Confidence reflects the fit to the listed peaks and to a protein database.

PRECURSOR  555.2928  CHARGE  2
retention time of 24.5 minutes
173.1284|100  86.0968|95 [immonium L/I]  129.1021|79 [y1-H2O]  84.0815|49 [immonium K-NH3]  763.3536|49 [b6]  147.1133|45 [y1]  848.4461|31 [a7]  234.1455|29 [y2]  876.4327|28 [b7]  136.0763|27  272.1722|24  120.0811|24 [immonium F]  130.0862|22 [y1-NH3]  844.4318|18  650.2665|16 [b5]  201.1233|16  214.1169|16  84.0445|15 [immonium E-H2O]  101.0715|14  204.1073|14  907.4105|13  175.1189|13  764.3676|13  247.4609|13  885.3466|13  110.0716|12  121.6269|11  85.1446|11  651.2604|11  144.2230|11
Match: RGC(+57.02)EFLISK (98%)
Modifications: carbamidomethylation on C3
Formula: C48H80N14O14S
Mass error: +1.0 ppm
Intensity explained: 58%
Bonds covered: 4 of 8
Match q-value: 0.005
From protein: Terpene cyclase/mutase family member (ASPBRDRAFT_45616, A0A1L9UCG6)
Location: 620-628
Taxon: Aspergillus brasiliensis
Stretches of unproven order: R1-F5

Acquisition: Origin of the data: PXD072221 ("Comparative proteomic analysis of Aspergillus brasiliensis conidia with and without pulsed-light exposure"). Species: Aspergillus brasiliensis CBS 101740. Sample conditions: strain: CBS 101740; material: conidia; treatment: untreated control; dose: 0 J/cm2. The digest was prepared with trypsin. Source instrument: Q Exactive HF.